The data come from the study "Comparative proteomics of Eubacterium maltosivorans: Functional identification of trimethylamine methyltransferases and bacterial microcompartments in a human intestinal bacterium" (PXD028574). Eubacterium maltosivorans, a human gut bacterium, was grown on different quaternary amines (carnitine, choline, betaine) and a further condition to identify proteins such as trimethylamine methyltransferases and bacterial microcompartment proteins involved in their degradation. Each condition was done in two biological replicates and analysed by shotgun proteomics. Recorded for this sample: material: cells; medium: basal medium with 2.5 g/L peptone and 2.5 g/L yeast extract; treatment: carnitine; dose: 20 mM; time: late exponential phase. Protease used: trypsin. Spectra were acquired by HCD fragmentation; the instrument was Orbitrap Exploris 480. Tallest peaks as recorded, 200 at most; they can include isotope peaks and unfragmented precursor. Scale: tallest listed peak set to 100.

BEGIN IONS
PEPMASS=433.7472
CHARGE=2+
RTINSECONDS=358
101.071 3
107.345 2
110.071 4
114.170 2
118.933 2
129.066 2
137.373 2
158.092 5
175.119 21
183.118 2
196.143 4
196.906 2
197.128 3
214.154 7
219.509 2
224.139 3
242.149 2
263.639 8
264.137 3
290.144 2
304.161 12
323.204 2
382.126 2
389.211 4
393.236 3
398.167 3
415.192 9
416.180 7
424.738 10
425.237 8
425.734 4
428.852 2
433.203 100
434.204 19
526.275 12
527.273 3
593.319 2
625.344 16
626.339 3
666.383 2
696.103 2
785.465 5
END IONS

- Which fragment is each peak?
  y1 (175.119), y5 (625.344), y4 (526.275), parent-H2O(2+) (424.738), parent-H2O(2+)+i (425.237), y4(2+) (263.639), a2 (214.154), y1-NH3 (158.092), y3 (389.211), imm. H (110.071), b2-H2O (224.139), a1 (101.071), b2 (242.149), y2 (290.144), b3-H2O (323.204)

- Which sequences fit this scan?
  QIVHVDR (prob. 99%)

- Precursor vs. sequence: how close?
  Theory gives m/z 433.7458; the error is then +3.3 ppm.